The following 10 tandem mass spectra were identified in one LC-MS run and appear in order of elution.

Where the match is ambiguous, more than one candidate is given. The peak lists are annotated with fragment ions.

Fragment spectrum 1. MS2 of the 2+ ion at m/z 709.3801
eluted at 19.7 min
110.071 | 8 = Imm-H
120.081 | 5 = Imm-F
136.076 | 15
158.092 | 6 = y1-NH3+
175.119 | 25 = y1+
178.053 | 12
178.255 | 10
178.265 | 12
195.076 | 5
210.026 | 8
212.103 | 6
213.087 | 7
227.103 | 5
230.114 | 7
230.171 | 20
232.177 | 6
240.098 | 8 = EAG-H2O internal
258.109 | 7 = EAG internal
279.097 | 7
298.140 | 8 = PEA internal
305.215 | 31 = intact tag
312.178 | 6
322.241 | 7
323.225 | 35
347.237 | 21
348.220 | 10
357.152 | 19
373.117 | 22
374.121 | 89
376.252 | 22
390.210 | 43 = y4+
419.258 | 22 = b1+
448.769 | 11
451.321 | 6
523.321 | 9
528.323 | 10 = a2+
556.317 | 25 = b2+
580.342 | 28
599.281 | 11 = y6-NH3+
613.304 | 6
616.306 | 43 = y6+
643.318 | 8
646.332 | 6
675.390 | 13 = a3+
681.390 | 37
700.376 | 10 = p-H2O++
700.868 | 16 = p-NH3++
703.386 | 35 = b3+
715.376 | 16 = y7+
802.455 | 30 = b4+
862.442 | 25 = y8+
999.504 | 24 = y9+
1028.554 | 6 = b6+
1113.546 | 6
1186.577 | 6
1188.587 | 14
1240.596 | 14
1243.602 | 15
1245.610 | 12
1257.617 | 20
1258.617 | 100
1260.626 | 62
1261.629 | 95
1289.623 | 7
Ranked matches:
  (tmtpro)-NHFVPEAGSR, firm
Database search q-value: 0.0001
Precursor neutral mass: 1416.746 Da

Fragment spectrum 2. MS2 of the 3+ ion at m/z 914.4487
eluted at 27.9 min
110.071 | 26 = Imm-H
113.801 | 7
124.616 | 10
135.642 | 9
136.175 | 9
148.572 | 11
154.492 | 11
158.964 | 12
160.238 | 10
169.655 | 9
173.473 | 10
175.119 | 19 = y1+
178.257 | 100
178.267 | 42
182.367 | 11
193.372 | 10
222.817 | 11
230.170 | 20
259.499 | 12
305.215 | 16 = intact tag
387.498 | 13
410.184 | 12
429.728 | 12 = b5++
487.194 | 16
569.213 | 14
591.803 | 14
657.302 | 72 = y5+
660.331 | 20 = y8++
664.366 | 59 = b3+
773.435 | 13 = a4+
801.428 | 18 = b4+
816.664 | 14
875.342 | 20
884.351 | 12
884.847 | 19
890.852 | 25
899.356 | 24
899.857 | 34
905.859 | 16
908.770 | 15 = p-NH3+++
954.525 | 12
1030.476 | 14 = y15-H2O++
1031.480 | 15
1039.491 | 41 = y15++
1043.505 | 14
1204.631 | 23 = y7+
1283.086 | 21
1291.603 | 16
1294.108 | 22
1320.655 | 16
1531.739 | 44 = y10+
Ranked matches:
  (tmtpro)-LMDHGQSHPDDK(tmtpro)DMYSTR, good
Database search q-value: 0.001
Precursor neutral mass: 2740.324 Da

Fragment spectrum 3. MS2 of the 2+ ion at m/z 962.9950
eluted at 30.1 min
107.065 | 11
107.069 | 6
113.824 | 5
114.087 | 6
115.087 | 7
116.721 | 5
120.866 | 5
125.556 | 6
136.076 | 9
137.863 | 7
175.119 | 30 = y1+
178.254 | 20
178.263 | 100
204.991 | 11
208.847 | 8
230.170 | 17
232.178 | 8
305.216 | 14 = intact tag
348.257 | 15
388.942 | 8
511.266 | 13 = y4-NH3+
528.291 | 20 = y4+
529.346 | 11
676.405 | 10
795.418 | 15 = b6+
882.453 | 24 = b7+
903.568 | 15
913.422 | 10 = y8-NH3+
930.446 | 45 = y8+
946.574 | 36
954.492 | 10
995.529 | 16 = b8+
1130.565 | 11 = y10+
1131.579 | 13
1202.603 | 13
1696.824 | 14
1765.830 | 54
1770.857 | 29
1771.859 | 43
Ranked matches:
  (tmtpro)-GSSSTASLPMSSPQQR, good
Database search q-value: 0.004
Precursor neutral mass: 1923.975 Da

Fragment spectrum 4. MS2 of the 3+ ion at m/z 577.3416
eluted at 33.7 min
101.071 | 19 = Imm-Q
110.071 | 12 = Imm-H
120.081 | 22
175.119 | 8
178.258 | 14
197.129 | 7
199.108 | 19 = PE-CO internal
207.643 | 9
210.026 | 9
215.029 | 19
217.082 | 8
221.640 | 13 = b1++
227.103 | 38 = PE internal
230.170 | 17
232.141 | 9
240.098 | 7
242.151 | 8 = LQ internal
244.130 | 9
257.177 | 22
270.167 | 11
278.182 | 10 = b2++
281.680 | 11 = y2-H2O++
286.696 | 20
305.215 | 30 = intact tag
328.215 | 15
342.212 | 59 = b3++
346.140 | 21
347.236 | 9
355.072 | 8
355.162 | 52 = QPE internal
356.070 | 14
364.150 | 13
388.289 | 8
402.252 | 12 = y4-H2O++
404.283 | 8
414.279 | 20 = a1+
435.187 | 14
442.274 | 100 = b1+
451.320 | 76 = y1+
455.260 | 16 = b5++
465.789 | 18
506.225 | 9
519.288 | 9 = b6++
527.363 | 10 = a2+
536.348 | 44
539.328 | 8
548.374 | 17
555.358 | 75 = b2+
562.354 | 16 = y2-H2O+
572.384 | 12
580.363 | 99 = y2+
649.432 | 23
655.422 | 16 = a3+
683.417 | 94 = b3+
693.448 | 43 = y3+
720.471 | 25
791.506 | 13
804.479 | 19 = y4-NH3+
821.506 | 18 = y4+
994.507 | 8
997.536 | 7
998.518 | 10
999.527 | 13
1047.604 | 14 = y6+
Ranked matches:
  (tmtpro)-HLQPEQIEK(tmtpro), firm
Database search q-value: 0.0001
Precursor neutral mass: 1729.003 Da

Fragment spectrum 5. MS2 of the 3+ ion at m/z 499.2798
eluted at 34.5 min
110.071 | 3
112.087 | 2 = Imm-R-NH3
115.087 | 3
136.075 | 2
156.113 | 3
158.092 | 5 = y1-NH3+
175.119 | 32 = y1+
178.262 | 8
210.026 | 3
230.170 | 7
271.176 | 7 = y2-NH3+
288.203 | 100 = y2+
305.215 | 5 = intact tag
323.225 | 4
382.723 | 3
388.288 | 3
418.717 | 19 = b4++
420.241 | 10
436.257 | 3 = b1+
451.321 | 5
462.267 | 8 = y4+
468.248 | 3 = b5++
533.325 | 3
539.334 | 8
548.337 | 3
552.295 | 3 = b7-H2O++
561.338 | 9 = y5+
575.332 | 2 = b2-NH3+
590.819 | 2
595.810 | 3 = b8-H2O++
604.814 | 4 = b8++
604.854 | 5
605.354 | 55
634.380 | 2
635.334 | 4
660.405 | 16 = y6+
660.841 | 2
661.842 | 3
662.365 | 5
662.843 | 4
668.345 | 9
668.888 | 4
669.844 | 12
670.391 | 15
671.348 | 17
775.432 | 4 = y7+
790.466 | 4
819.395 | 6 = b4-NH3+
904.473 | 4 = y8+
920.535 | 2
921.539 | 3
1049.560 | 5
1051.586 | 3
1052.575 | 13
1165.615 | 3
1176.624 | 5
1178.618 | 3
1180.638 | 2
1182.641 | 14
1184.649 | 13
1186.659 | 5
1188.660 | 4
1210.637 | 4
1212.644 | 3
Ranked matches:
  (tmtpro)-MREDVVSSIR, firm
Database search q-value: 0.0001
Precursor neutral mass: 1494.818 Da

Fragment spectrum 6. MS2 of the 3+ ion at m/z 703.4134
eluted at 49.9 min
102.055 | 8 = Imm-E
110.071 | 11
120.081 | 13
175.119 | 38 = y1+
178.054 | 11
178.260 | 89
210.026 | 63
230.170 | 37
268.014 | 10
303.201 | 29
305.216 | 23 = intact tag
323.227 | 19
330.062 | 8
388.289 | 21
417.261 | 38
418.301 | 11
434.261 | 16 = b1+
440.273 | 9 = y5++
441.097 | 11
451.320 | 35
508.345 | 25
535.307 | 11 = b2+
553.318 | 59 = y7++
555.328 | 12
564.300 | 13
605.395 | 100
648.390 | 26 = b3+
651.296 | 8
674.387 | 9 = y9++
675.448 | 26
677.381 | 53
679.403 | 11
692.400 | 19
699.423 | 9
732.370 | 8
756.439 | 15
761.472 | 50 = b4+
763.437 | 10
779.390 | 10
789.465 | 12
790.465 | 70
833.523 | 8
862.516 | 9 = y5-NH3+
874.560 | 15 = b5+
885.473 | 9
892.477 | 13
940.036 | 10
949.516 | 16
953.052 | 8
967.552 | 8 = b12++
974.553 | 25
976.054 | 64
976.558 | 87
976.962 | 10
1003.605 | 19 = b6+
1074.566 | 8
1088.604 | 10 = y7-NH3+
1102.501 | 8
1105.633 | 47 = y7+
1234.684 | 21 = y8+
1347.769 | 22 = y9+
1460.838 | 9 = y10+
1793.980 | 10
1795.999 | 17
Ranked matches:
  (tmtpro)-ETLIIEPEK(tmtpro)NASR, firm
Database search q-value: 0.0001
Precursor neutral mass: 2107.218 Da

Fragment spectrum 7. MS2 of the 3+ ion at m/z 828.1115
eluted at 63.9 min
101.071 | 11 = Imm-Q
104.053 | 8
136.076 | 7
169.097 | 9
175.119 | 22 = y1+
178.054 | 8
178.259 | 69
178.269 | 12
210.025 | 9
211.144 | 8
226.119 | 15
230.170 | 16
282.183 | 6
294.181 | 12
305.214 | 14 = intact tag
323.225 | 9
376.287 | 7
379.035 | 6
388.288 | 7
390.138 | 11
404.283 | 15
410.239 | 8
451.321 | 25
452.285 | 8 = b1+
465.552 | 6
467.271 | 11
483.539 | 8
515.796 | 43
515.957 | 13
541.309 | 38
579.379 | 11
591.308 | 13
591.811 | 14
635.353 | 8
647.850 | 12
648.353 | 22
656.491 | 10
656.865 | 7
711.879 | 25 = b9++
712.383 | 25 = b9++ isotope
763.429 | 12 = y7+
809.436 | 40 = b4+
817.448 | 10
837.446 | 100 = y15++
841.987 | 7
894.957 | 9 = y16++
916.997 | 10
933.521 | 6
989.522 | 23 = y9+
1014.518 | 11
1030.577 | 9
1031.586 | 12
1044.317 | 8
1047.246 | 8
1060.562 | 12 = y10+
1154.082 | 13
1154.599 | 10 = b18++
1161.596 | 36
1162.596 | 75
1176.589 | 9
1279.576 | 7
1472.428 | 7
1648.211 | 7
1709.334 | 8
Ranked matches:
  (tmtpro)-FIEDLRSQEAPESSTVTLR, good
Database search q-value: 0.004
Precursor neutral mass: 2481.313 Da

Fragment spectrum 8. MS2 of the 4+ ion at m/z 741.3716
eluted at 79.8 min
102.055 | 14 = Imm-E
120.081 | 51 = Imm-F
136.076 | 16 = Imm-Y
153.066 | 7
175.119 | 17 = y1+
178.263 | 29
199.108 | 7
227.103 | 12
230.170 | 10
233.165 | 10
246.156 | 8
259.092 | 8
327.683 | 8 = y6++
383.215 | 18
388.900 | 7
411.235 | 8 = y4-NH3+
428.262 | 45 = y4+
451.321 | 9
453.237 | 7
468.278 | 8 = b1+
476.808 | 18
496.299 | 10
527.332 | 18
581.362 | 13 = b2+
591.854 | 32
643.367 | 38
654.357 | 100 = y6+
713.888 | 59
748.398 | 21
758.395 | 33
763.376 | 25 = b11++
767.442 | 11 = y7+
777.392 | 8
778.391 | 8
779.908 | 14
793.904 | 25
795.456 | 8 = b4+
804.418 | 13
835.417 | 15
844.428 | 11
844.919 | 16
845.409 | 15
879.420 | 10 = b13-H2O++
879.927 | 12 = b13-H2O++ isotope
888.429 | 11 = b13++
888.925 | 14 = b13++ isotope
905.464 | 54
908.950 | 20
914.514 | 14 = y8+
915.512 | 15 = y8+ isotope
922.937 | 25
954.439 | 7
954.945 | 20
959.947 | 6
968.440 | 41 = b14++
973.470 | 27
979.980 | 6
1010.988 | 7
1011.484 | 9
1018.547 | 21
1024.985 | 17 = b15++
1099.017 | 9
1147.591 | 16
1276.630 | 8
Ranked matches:
  (tmtpro)-YIVDADDRSGEYSC(cam)IFLPEPVGR, firm
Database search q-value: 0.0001
Precursor neutral mass: 2961.457 Da

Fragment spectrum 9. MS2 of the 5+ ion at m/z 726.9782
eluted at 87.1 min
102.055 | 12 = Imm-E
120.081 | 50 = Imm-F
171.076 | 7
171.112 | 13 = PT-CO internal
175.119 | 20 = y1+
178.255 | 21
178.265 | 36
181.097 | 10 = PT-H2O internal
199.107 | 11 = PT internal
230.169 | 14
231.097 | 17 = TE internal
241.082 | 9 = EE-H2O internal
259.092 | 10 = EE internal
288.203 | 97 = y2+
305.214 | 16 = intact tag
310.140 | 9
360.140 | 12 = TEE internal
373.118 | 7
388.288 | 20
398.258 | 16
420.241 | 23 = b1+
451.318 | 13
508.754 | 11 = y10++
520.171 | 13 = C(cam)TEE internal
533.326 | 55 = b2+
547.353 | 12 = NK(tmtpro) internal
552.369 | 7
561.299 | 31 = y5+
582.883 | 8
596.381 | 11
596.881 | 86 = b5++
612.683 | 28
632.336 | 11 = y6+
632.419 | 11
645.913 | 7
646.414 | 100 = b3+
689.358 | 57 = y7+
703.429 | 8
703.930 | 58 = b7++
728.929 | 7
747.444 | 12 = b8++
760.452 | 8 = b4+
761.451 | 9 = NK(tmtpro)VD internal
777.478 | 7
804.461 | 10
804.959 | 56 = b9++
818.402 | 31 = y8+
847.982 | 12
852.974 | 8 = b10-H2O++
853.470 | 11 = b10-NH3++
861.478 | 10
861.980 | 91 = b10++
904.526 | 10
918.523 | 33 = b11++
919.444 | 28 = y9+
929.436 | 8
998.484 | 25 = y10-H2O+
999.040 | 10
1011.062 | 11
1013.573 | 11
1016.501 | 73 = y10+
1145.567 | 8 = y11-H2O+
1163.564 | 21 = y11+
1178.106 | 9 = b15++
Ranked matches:
  (tmtpro)-DLLNK(tmtpro)VDSDNLC(cam)TEEIFPTEGAGTDLR, firm
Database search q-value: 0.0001
Precursor neutral mass: 3629.855 Da

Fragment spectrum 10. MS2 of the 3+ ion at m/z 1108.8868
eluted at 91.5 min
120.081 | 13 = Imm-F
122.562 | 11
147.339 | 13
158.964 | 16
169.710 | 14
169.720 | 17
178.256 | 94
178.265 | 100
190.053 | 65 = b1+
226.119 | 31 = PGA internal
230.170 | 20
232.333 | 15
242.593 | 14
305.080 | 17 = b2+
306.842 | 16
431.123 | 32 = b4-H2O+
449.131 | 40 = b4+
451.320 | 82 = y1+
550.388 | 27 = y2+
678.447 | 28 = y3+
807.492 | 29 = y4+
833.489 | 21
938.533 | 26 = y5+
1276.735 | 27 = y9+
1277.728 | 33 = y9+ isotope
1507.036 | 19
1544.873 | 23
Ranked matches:
  (ac)-M(ox)DSGFGSDFGGTGGGK(tmtpro)LDPGAIMEQVK(tmtpro), good
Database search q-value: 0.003
Precursor neutral mass: 3323.639 Da

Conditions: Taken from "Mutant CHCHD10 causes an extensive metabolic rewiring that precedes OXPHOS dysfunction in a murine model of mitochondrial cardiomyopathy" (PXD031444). This sample is of Mus musculus origin. Proteins were subjected to digestion with trypsin. Instrument: Orbitrap Fusion Lumos; fragmentation: HCD.